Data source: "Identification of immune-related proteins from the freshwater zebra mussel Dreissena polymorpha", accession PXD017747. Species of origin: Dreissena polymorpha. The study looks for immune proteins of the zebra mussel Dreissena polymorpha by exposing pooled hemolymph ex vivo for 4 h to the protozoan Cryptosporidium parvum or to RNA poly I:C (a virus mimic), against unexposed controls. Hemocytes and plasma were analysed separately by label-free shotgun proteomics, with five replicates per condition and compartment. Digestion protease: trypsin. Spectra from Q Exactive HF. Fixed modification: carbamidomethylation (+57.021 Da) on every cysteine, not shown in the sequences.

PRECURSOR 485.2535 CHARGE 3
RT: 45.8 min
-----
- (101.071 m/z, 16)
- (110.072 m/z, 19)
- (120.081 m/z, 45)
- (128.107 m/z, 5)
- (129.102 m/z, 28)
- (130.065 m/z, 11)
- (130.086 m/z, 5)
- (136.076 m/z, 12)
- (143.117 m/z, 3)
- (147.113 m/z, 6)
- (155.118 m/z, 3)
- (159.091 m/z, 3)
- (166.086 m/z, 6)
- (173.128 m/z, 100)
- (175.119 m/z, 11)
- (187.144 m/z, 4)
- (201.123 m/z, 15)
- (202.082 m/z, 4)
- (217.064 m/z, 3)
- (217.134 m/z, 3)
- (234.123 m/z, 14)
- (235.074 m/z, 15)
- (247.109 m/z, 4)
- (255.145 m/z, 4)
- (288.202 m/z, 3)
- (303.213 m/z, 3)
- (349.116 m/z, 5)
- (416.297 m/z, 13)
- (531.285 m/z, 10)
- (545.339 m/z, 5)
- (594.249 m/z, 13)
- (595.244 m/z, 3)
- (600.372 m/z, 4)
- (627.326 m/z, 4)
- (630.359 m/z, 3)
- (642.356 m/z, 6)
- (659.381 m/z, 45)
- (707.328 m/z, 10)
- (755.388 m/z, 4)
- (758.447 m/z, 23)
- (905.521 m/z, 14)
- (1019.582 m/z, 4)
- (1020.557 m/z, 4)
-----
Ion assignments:
  120.081 immonium F
  129.102 y1-H2O
  130.086 y1-NH3
  147.113 y1
  173.128 a2
  201.123 b2
  202.082 internal SN
  217.064 internal M(+15.99)S-H2O
  235.074 internal M(+15.99)S
  247.109 internal VM(+15.99)
  303.213 y2
  349.116 internal M(+15.99)SN
  416.297 y3
  545.339 y4
  642.356 y5-NH3
  659.381 y5
  758.447 y6
  905.521 y7
Potential peptides:
#1 TVM(+15.99)SNFVNELRK (confidence 0.99)
Formula: C62H104N18O20S
Theoretical neutral mass: 1452.7395 Da
Precursor error: -0.6 ppm
Explained intensity: 66%
Cleavages seen: 8 of 11
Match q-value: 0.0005
Source protein: NTR domain-containing protein (DPMN_187031, A0A9D4DN93)
Residues: 1517-1528
Species: Dreissena polymorpha
Precursor neutral mass: 1452.739 Da